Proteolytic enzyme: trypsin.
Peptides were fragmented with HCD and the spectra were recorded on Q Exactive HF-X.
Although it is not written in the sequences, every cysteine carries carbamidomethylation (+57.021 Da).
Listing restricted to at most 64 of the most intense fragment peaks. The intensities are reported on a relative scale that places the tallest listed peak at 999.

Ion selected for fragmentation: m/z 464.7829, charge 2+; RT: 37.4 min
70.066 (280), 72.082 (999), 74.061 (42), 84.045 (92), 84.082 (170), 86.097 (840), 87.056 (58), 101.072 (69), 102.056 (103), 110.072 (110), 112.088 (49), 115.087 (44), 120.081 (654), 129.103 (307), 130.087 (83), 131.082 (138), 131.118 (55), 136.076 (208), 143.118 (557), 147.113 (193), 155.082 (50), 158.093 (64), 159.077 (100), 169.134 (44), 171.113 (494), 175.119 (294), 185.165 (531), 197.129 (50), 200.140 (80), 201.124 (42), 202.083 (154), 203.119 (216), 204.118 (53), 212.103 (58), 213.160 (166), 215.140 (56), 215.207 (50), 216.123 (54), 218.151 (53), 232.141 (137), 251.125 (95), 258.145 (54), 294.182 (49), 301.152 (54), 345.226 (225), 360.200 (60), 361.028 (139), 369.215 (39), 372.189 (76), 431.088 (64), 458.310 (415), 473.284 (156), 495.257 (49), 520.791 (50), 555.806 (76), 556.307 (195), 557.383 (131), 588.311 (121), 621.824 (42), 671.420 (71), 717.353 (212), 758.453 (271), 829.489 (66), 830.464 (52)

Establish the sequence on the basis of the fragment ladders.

A neutral mass of 927.551 Da follows from the precursor at m/z 464.7829 with charge 2+.

The y series goes from the C-terminus, and its starting value is water plus a proton (19.018):
y1 175.119: +156.101 = R
y2 232.141: +57.022 = G
y3 345.226: +113.085 = L/I
y4 458.310: +113.084 = L/I
y5 557.383: +99.073 = V
y6 671.420: +114.037 = N
y7 758.453: +87.033 = S
y8 829.489: +71.036 = A
Interval from the last y ion to the full peptide (MH+): 99.07 = V

b ladder from the N-terminus, baseline proton = 1.007:
b2 171.113: +170.106 = a gap that may be A + V, or G + L/I (this step gives no order)
b3 258.145: +87.032 = S
b4 372.189: +114.044 = N

The peptide comes out as VASNVIIGR, calculated mass 927.550 Da. These steps cannot tell L from I.

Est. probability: 0.99
Assigned peaks:
ion	m/z
immonium V	72.082
immonium L/I	86.097
a2	143.118
b2	171.113
y4	458.310
y1	175.119
y7	758.453
y3	345.226
internal SN	202.083
internal AS-28	131.082
y2	232.141
y5	557.383
internal AS	159.077
b4	372.189
y6	671.420
y8	829.489
y1-17	158.093
immonium N	87.056
b3	258.145
internal SNV	301.152
immonium R-17	112.088
Probable co-eluting peptide: VLEDLGQR, 2+, precursor 465.26. Ions: b2 213.160, y3 360.200, y4 473.284, y5 588.311, y6 717.353